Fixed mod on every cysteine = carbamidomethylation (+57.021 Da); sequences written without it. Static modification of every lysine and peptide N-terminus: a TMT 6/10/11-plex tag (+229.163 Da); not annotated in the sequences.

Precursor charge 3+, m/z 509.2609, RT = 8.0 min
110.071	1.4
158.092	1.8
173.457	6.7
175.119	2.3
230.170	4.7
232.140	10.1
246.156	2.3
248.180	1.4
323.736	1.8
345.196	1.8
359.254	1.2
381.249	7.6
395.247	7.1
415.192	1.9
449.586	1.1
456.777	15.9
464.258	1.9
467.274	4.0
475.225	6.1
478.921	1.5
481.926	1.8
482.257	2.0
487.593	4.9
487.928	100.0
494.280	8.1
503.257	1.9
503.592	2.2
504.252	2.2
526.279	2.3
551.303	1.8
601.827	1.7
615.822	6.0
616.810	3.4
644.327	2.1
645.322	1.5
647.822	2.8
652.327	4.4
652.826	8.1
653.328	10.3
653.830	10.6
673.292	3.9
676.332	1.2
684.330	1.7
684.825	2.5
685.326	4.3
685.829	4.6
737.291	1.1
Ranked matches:
  SKDM[Oxidation]DNEGR (probable)
Elemental formula: C55[13C]8H106N16[15N]2O23S
Precursor error: +0.0 ppm
Explained intensity: 53%
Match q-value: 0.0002
From protein: Coiled-coil domain-containing protein 116 (CCDC116, Q8IYX3)
Protein's organism: Homo sapiens
Ions assigned: {"175.119": "y1", "232.140": "y2", "475.225": "y4", "737.291": "y6", "395.247": "b3++", "526.279": "b5++", "647.822": "b7++", "676.332": "b8++", "158.092": "y1-NH3", "673.292": "y6-CH4SO", "487.928": "precursor-CH4SO+++", "503.257": "precursor-H2O+++", "230.170": "cleaved tag", "503.592": "precursor-H2O+++ M+1"}

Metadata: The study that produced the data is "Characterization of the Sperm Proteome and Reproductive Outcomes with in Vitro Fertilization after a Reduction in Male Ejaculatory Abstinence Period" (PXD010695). The sample derives from Homo sapiens. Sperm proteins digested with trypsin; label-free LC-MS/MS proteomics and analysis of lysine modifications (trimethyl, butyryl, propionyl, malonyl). Sample details: material: sperm from semen; clinical group: normal. Proteolysis: trypsin. Acquired on Orbitrap Fusion with HCD.